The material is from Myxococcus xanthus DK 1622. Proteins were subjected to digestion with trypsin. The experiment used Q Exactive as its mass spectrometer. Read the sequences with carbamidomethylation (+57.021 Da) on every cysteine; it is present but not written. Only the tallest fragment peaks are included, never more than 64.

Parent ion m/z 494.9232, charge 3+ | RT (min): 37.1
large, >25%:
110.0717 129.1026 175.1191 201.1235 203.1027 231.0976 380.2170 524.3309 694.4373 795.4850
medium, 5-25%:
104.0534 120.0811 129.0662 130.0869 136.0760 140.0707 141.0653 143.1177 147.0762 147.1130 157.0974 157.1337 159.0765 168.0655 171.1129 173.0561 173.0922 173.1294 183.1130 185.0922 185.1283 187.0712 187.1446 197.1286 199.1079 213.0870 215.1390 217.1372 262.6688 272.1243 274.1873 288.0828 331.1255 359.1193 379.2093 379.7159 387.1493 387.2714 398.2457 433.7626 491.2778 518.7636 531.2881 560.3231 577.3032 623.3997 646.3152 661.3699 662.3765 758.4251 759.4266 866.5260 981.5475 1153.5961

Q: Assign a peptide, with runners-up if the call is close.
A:
* TEVGDDATAVHLVR | confident, 99%

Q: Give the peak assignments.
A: {"H immonium": 110.0717, "int(VG-CO)": 129.1026, "int(AV-CO)": 143.1177, "int(VG)": 157.0974, "int(DA-CO)": 159.0765, "int(AV)": 171.1129, "int(GD)": 173.0561, "int(AT)": 173.0922, "y1": 175.1191, "int(DA)": 187.0712, "a2": 203.1027, "b2-H2O": 213.0870, "b2": 231.0976, "y4^2+": 262.6688, "int(VGD)": 272.1243, "y2": 274.1873, "int(GDD)": 288.0828, "int(GDDA)": 359.1193, "int(VGDD)": 387.1493, "y3": 387.2714, "y7^2+": 398.2457, "y8^2+": 433.7626, "y9^2+": 491.2778, "y4": 524.3309, "y11^2+": 577.3032, "y5": 623.3997, "y6": 694.4373, "y7": 795.4850, "y8": 866.5260, "y9": 981.5475, "y11": 1153.5961}